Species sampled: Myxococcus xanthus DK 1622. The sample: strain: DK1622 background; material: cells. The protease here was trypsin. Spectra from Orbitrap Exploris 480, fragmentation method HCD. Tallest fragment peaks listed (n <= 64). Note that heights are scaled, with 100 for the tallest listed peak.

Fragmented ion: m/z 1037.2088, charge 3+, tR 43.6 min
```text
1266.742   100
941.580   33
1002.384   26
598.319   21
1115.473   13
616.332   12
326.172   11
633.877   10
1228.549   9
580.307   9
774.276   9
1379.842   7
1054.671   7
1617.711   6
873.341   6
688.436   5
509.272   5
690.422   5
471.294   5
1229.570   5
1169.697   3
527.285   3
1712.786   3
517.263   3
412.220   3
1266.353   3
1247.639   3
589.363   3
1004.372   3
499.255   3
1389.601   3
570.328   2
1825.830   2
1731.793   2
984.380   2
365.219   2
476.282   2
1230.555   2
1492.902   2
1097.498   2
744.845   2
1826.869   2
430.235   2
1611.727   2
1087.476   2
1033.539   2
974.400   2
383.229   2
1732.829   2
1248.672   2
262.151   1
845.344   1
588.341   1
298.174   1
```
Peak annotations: y2 = 262.151, int LPD = 326.172, b5-H2O = 412.220, b5 = 430.235, y9++ = 471.294, y4 = 476.282, b6-H2O = 499.255, b6 = 517.263, y5 = 589.363, b7-H2O = 598.319, b7 = 616.332, y12++ = 633.877, y6 = 688.436, y13++ = 690.422, y9 = 941.580, y19-NH3++ = 1033.539, y10 = 1054.671, y11 = 1169.697, y24++ = 1247.639, y12 = 1266.742, y13 = 1379.842, b15 = 1389.601, y14 = 1492.902, b17 = 1617.711, b18-H2O = 1712.786, b19-H2O = 1825.830
Candidate sequences:
1) TLSGASVPADGASC[Carbamidomethyl]DVELLPDLPGVVLTLSR | 90%
Chemical formula: C134H225N35O47S
Precursor error: +1.1 ppm
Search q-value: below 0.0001
Protein: histidine kinase (MXAN_6865, Q1CX91)
Residues: 56-86
Measured neutral mass: 3108.605 Da